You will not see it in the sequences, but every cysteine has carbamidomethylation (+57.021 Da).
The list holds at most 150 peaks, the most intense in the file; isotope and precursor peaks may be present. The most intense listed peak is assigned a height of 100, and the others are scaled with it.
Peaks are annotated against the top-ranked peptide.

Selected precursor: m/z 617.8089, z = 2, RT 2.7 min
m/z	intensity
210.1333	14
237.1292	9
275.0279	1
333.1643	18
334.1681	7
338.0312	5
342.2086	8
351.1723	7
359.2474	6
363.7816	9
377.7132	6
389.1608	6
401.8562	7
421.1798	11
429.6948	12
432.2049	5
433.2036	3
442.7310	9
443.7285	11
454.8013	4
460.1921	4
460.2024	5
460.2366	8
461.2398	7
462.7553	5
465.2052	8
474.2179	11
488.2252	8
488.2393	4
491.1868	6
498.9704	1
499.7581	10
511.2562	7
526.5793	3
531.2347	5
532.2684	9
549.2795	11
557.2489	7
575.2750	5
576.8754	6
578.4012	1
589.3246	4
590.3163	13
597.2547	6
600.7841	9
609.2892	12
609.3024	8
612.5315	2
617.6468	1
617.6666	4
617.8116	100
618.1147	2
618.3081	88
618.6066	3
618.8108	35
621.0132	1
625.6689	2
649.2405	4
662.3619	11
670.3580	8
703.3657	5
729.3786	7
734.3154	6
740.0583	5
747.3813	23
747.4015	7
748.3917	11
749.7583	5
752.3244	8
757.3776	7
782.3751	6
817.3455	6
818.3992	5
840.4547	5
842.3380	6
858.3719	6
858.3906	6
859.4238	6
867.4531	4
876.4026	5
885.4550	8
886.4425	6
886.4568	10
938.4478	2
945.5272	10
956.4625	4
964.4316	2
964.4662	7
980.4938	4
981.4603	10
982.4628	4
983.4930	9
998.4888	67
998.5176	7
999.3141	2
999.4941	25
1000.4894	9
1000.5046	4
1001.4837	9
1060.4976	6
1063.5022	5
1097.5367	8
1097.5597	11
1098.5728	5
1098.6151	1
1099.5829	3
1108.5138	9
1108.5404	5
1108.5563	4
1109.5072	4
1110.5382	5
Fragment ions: 617.8116 -> precursor(2+), 618.3081 -> precursor(2+) M+1, 998.4888 -> y9, 618.8108 -> precursor(2+) M+2, 999.4941 -> y9 M+1, 333.1643 -> b3-18, 429.6948 -> b8-18(2+), 549.2795 -> y10(2+), 474.2179 -> b9(2+), 1097.5597 -> y10, 499.7581 -> y9(2+), 981.4603 -> y9-17, 442.7310 -> y8(2+), 237.1292 -> b2, 1000.4894 -> y9 M+2, 342.2086 -> y3-17, 460.2366 -> a4, 609.3024 -> precursor-17(2+), 465.2052 -> b9-18(2+), 351.1723 -> b3, 729.3786 -> y7-18, 557.2489 -> b5-18, 747.4015 -> y7, 334.1681 -> b3-18 M+1, 858.3906 -> b8-18, 1060.4976 -> b10, 876.4026 -> b8, 575.2750 -> b5, 1098.5728 -> y10 M+1, 488.2393 -> b4, 589.3246 -> y5, 980.4938 -> y9-18, 982.4628 -> y9-17 M+1, 1000.5046 -> y9 M+2, 1099.5829 -> y10 M+2
Peptide call: HVNHSATEALR (secure)
Formula: C51H83N19O17
Mass error: -14.7 ppm
Residues whose order the peaks leave open: T7-E8

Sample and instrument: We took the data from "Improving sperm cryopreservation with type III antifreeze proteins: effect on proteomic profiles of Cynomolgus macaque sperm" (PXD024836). Experimental condition: organism: Macaca fascicularis; material: sperm. The peptides come from proteins digested with trypsin. Spectrometer: timsTOF Pro.